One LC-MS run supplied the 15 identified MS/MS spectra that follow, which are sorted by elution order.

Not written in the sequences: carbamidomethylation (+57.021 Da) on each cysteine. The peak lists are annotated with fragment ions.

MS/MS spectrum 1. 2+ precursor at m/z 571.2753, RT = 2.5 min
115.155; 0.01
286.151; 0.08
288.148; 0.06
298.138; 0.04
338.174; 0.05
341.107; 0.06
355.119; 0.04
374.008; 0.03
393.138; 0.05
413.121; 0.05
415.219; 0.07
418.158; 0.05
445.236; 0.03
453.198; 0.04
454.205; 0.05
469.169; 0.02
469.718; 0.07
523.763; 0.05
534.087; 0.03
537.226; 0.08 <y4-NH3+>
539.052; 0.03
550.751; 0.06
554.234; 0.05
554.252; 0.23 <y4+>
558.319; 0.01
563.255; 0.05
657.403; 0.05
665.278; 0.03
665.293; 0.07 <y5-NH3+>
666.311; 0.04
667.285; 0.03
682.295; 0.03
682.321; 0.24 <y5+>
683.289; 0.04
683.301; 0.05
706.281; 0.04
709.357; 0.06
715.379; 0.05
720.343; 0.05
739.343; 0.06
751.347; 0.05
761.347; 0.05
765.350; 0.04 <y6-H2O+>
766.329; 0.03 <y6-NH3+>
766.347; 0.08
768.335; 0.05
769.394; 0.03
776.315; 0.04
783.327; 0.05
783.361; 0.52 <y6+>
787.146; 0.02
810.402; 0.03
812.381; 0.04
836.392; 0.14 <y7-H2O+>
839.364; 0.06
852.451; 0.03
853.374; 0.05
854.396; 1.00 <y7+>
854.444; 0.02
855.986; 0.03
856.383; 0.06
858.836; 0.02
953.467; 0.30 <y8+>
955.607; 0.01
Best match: STVATQTDYR (99%)
PTMs: none | Theoretical neutral mass: 1140.5411 Da | Share of listed intensity explained: 53% | From protein: Cilia- and flagella-associated protein 91 (Cfap91, Q8BRC6) | Protein's organism: Mus musculus | Residues the ladder does not order: S1-T2, T7-R10

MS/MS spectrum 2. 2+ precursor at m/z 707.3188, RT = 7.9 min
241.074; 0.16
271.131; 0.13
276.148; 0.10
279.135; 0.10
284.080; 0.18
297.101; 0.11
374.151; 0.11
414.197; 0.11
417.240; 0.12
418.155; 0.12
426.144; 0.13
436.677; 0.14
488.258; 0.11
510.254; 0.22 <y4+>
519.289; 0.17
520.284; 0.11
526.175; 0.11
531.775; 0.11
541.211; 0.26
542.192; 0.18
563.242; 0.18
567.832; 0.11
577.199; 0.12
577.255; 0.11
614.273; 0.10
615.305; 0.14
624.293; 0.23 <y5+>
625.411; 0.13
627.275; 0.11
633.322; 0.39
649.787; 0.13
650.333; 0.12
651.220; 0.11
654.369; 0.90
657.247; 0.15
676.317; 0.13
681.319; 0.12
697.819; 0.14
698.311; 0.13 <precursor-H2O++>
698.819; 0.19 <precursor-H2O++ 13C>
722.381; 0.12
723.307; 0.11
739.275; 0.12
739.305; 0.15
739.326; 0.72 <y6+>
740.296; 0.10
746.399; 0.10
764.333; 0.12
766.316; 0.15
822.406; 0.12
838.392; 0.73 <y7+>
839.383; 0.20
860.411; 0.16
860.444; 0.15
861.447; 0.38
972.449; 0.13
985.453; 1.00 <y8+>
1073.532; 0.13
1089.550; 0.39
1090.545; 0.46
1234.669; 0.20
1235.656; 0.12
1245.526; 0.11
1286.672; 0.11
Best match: GNEQFVDNSFEK (90%)
PTMs: none | Theoretical neutral mass: 1412.6208 Da | Share of listed intensity explained: 25% | From protein: Centriolar coiled-coil protein of 110 kDa (Ccp110, Q7TSH4) | Protein's organism: Mus musculus | Residues the ladder does not order: G1-Q4, S9-K12
Probable co-eluting peptide: CYTQNIDTLER, 2+, precursor 706.82. Ions: y5+ 633.322, y6+ 746.399, y7+ 860.444, y9+ 1089.550

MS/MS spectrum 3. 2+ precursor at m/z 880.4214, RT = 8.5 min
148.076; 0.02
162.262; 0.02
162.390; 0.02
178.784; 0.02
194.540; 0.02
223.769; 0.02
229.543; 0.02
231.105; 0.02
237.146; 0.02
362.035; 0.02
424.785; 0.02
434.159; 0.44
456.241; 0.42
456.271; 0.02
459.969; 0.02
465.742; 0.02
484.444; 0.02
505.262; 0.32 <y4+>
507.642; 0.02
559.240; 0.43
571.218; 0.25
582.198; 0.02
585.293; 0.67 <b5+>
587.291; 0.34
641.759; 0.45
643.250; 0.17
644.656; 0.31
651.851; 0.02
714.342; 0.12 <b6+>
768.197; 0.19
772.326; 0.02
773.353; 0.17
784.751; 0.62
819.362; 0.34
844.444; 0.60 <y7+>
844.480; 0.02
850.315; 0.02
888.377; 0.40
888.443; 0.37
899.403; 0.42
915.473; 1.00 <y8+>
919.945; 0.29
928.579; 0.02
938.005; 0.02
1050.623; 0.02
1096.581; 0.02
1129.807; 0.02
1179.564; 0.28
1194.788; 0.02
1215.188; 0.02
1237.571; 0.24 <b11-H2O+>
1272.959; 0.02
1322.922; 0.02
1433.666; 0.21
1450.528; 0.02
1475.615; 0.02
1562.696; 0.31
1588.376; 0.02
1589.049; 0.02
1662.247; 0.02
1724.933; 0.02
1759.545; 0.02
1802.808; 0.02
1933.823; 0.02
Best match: VVEEQEMAPEITQEK (90%)
PTMs: none | Theoretical neutral mass: 1758.8346 Da | Share of listed intensity explained: 29% | From protein: Cilia and flagella associated protein 61 (Cfap61, A8Y5L4) | Protein's organism: Mus musculus | Residues the ladder does not order: V1-Q5, P9-I11, T12-K15

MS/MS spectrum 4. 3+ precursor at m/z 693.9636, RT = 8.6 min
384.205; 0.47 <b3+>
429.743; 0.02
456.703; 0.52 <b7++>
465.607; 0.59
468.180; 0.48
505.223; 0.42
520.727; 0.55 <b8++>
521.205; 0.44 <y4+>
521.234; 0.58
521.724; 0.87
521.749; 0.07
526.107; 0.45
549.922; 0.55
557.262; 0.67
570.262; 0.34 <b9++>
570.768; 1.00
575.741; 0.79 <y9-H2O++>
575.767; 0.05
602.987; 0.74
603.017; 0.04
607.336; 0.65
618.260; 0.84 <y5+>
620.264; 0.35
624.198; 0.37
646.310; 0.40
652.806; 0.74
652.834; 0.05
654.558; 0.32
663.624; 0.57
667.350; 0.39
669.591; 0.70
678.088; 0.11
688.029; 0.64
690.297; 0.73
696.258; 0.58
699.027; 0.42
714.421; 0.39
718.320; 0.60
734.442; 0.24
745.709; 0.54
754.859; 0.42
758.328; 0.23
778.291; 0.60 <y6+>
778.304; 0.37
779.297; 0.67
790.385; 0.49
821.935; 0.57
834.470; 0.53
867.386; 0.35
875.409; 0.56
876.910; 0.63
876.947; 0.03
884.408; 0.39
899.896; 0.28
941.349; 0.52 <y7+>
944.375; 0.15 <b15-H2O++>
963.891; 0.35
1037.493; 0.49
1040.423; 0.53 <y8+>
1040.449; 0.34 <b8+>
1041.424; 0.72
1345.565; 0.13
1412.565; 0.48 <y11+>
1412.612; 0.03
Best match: HFVFHDEQVYCPDCAR (99%)
PTMs: only the fixed ones | Theoretical neutral mass: 2078.8727 Da | Share of listed intensity explained: 23% | From protein: Four and a half LIM domains 4 (Fhl4, Q8CDC8) | Protein's organism: Mus musculus | Residues the ladder does not order: H1-V3, F4-H5, D6-E7, D13-R16

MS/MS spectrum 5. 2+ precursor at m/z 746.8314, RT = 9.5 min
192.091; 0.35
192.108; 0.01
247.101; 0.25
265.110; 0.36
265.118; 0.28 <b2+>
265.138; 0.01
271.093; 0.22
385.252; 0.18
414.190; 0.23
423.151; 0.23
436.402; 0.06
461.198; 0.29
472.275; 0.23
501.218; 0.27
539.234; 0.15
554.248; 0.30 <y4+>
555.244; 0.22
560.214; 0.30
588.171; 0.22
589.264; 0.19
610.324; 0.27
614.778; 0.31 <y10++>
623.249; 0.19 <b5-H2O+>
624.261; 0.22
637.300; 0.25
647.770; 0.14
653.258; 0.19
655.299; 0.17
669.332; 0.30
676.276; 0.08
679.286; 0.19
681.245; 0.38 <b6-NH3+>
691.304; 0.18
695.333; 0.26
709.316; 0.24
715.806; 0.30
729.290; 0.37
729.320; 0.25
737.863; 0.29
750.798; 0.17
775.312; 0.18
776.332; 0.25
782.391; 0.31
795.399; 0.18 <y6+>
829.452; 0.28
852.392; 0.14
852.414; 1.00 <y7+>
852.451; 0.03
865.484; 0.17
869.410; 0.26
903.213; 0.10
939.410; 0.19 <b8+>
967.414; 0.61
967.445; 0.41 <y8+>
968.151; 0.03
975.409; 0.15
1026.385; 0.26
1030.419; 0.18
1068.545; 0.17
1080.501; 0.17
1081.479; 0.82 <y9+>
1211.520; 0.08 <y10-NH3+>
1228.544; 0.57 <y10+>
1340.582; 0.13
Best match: YTFNDGLQYEDK (99%)
PTMs: none | Theoretical neutral mass: 1491.6518 Da | Share of listed intensity explained: 30% | From protein: MORN repeat-containing protein 5 (Morn5, Q9DAI9) | Protein's organism: Mus musculus | Residues the ladder does not order: Y1-T2, L7-Q8, Y9-K12

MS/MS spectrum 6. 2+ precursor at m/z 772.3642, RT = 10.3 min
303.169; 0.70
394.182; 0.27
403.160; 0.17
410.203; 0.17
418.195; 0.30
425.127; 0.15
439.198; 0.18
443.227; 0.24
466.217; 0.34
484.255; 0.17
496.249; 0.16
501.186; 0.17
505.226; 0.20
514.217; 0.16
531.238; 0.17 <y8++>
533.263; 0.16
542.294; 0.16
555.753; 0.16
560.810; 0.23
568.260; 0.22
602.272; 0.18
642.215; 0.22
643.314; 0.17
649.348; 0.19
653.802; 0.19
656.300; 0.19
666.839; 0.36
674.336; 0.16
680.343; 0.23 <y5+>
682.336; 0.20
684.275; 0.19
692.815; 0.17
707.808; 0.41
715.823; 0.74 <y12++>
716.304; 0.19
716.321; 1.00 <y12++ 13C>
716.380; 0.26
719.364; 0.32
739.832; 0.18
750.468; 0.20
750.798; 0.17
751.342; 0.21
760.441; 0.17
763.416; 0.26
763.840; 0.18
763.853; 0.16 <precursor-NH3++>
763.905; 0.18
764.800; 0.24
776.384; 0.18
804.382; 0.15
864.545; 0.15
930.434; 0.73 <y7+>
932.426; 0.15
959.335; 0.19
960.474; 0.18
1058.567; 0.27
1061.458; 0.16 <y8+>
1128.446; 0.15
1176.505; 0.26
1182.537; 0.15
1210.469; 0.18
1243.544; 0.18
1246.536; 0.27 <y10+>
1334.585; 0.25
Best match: LPSANMSYYVDQR (90%)
PTMs: none | Theoretical neutral mass: 1542.7137 Da | Share of listed intensity explained: 22% | Residues the ladder does not order: P2-S3, A4-N5, S7-Y8, Y9-R13

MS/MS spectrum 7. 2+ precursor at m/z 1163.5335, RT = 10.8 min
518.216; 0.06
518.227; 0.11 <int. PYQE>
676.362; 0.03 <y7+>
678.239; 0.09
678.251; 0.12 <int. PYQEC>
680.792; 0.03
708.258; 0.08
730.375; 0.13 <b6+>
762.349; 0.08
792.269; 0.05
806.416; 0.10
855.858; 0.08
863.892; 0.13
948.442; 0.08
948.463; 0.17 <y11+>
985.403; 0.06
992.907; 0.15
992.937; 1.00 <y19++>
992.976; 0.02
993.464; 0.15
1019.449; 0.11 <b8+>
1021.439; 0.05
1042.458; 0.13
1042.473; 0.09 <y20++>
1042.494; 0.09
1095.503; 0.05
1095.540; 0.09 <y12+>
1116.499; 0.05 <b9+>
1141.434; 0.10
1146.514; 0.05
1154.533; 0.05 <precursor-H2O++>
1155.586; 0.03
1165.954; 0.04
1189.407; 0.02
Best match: EIVPYQECPDFGSGAGQSASVK (90%)
PTMs: only the fixed ones | Theoretical neutral mass: 2325.0583 Da | Share of listed intensity explained: 53% | From protein: Beta-gamma crystallin domain containing 3 (Crybg3, A0A338P6N4) | Protein's organism: Mus musculus | Residues the ladder does not order: E1-I2, P4-Q6, E7-C8, G12-A15, G16-K22

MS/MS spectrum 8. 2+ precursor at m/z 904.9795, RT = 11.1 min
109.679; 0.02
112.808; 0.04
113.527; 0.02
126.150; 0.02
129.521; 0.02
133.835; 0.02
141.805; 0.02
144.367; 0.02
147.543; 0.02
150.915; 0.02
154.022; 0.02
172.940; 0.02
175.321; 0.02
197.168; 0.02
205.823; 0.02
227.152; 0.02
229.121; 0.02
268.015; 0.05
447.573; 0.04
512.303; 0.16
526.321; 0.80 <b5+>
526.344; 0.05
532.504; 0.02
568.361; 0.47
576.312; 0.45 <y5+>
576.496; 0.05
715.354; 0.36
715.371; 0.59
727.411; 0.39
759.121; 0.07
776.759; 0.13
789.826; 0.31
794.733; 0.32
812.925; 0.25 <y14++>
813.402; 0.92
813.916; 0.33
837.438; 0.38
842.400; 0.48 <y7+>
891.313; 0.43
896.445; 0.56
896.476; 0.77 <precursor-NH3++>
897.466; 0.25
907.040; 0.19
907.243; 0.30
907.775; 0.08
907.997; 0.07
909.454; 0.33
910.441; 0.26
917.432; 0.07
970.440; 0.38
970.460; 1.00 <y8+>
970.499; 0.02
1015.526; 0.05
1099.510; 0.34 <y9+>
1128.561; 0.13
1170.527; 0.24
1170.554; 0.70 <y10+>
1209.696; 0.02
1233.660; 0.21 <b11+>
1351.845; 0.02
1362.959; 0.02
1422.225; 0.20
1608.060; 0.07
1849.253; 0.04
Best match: LADLLIAEQEHSSNLR (90%)
PTMs: none | Theoretical neutral mass: 1807.9428 Da | Share of listed intensity explained: 37% | From protein: Inactive serine/threonine-protein kinase TEX14 (Tex14, Q7M6U3) | Protein's organism: Mus musculus | Residues the ladder does not order: L1-A2, D3-L5, E10-H11, S12-R16

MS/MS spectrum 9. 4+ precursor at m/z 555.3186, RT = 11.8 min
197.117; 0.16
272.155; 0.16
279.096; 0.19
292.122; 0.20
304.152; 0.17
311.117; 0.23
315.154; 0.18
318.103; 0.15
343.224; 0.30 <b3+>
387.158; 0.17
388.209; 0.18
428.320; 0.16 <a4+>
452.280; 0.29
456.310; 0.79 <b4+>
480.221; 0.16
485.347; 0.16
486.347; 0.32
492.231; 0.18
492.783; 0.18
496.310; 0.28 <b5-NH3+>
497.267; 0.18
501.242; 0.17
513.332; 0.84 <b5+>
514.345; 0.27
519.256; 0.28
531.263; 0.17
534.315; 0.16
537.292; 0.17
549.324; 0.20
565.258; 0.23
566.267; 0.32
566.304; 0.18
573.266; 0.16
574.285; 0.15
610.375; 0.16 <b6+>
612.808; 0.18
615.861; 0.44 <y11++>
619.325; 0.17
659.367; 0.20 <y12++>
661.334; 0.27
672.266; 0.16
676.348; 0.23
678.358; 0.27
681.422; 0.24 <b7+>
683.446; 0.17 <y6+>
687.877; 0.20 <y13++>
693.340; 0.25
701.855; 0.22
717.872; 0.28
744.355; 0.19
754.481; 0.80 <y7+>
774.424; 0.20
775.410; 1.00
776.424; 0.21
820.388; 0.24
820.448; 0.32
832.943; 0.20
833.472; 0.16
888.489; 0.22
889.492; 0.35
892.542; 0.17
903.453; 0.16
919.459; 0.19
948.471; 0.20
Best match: KTLLGPAYGSPIEHAQVLPVK (90%)
PTMs: none | Theoretical neutral mass: 2217.2521 Da | Share of listed intensity explained: 28% | From protein: Cilia- and flagella-associated protein 251 (Cfap251, E9Q743) | Protein's organism: Mus musculus | Residues the ladder does not order: K1-L3, P11-H14, Q16-K21

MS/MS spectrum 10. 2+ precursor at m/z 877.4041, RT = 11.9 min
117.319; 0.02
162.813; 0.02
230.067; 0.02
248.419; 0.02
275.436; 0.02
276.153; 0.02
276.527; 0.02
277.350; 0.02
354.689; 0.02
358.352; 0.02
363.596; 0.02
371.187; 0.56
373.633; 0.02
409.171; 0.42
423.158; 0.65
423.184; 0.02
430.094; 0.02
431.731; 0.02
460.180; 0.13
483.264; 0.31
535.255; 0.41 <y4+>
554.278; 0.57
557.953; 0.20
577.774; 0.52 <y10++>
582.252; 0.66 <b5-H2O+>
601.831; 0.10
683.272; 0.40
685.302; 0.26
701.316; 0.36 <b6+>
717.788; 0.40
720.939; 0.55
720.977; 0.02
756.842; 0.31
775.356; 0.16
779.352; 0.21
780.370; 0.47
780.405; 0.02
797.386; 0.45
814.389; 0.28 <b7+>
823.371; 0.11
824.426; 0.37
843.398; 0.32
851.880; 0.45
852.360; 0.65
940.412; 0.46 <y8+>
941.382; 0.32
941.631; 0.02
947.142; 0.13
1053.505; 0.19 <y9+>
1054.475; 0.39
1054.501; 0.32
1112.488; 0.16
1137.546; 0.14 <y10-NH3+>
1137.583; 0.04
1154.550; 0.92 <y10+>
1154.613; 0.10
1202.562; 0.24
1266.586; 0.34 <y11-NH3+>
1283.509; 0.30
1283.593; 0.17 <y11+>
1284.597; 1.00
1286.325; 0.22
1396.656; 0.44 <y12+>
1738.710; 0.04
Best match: DNQIETLNGFSQEMK (90%)
PTMs: none | Theoretical neutral mass: 1752.7989 Da | Share of listed intensity explained: 30% | From protein: Leucine-rich repeat-containing protein 23 (Lrrc23, O35125) | Protein's organism: Mus musculus | Residues the ladder does not order: D1-Q3, N8-S11, Q12-K15

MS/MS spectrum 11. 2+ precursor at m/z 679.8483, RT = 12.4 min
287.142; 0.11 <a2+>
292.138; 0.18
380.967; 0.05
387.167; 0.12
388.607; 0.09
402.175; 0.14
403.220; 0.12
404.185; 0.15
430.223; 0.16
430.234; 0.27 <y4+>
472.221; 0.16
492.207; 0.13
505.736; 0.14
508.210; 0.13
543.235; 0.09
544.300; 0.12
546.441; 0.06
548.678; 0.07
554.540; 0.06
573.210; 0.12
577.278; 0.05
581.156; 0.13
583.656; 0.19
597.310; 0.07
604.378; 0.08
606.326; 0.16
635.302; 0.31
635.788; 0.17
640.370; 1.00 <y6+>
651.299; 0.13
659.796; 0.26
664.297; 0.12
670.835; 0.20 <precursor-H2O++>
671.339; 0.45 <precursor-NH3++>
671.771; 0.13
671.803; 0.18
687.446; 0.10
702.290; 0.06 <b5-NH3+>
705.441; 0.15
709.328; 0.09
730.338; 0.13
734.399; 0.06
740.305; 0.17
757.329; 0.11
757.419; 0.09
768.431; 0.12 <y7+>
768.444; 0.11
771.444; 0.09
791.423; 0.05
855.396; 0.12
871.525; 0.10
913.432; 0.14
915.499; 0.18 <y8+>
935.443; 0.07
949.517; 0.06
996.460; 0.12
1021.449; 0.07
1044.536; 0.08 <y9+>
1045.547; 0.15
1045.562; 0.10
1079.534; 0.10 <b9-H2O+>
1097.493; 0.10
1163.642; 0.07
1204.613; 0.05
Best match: QWEFQPLPASR (99%)
PTMs: none | Theoretical neutral mass: 1357.6779 Da | Share of listed intensity explained: 29% | From protein: BTB/POZ domain-containing protein KCTD19 (Kctd19, Q562E2) | Protein's organism: Mus musculus | Residues the ladder does not order: Q1-W2, P6-L7, P8-R11

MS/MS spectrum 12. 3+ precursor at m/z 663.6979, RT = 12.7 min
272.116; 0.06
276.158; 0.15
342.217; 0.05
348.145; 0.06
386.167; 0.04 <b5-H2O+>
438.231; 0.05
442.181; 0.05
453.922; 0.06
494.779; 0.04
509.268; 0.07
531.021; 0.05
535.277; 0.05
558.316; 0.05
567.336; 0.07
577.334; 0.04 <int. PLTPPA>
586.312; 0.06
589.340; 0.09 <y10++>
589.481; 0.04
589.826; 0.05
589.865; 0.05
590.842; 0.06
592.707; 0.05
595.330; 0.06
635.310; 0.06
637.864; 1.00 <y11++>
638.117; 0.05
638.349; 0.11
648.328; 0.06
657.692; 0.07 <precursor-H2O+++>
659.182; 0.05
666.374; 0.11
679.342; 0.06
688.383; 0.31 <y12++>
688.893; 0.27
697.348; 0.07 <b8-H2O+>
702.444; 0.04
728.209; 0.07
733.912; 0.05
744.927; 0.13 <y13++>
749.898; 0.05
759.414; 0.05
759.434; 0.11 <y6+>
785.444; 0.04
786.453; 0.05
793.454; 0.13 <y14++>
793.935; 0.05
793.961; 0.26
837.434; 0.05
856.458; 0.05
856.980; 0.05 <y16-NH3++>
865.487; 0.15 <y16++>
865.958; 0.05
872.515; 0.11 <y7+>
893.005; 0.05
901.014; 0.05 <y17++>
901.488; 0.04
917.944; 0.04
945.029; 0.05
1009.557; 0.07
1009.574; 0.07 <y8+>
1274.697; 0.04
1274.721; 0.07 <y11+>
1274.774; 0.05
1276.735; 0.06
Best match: TSASGPLTPPAHLQLLETR (99%)
PTMs: none | Theoretical neutral mass: 1988.0691 Da | Share of listed intensity explained: 44% | From protein: WD repeat-containing protein 62 (Wdr62, Q3U3T8) | Protein's organism: Mus musculus | Residues the ladder does not order: T1-S2, S4-G5, P10-A11, Q14-R19

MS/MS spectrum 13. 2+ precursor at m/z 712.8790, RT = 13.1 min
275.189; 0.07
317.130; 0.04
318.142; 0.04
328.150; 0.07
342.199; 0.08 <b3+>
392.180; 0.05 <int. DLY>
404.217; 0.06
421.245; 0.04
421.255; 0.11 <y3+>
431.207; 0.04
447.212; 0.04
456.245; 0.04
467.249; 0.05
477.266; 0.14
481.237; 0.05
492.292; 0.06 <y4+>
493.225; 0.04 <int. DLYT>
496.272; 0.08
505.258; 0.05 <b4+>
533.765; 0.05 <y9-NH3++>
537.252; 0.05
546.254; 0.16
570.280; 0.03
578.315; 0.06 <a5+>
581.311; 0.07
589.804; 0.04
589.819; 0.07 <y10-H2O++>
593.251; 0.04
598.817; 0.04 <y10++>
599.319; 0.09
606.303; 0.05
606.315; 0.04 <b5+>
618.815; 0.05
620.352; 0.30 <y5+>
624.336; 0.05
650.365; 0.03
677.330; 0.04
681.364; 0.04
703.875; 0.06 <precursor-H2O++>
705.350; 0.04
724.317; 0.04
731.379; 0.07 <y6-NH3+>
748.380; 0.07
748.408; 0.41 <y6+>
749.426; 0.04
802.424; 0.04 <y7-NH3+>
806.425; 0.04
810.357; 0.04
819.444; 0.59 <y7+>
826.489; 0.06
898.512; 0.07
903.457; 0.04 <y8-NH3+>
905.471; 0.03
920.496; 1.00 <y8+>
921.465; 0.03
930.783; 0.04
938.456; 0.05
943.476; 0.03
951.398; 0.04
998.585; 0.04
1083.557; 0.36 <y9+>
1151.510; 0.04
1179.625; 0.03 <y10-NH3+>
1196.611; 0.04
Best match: LDLYTAQQAFVR (99%)
PTMs: none | Theoretical neutral mass: 1423.7460 Da | Share of listed intensity explained: 61% | From protein: WD repeat-containing protein 35 (Wdr35, Q8BND3) | Protein's organism: Mus musculus | Residues the ladder does not order: L1-D2, F10-R12

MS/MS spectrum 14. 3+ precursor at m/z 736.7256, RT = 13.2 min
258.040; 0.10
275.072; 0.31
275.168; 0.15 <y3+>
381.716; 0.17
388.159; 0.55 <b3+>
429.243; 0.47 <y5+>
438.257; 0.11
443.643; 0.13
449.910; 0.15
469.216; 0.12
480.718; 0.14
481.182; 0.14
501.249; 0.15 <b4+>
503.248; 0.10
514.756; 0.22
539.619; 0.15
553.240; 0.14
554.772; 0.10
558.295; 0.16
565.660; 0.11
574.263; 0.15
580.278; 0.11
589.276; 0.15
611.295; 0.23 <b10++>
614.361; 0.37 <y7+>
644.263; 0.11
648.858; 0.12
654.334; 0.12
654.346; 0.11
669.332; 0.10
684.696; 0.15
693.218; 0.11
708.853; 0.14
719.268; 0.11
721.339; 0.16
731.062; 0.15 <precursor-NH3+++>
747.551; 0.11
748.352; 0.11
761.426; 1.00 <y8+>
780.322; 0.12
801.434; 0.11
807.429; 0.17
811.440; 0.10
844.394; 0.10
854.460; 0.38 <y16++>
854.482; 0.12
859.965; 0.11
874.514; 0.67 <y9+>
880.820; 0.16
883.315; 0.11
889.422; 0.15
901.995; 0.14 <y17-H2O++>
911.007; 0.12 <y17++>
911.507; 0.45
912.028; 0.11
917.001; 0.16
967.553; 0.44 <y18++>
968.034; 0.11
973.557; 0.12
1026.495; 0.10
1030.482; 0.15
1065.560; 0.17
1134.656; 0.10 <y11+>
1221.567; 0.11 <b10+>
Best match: NCLLSKPTCFIIFGKPGAGK (99%)
PTMs: only the fixed ones | Theoretical neutral mass: 2207.1595 Da | Share of listed intensity explained: 42% | From protein: Adenylate kinase 9 (Ak9, G3UYQ4) | Protein's organism: Mus musculus | Residues the ladder does not order: N1-C2, S5-C9, G14-K15, P16-G17, A18-K20

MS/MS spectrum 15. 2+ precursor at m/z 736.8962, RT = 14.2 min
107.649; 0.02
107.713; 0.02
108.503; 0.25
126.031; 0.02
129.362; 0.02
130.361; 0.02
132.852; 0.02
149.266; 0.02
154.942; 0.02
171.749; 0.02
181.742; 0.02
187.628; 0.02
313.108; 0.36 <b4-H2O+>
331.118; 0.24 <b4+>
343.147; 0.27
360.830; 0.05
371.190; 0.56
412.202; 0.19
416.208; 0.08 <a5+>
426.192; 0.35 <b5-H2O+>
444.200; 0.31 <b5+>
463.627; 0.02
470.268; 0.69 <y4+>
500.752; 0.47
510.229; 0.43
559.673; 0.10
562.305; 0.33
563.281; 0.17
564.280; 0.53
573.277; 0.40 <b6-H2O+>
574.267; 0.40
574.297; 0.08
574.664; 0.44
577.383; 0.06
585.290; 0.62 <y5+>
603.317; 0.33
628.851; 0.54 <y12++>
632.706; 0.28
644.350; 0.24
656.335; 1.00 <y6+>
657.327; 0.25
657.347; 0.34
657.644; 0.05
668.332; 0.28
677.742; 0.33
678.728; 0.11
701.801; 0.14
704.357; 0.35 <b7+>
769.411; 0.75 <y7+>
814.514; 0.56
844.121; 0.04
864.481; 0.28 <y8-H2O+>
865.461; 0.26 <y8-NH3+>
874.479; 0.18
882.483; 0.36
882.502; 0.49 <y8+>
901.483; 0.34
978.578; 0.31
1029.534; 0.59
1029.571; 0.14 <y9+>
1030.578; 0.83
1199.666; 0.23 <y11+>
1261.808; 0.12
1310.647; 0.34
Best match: TDGGLFLLADVSHK (90%)
PTMs: none | Theoretical neutral mass: 1471.7671 Da | Share of listed intensity explained: 40% | From protein: Piwi-like protein 2 (Piwil2, Q8CDG1) | Protein's organism: Mus musculus | Residues the ladder does not order: T1-D2, V11-K14

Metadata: The sample was obtained from Mus musculus. Recorded for this sample: method: nanoLC-MS/MS, timsTOF Pro. Enzyme used for proteolysis: trypsin.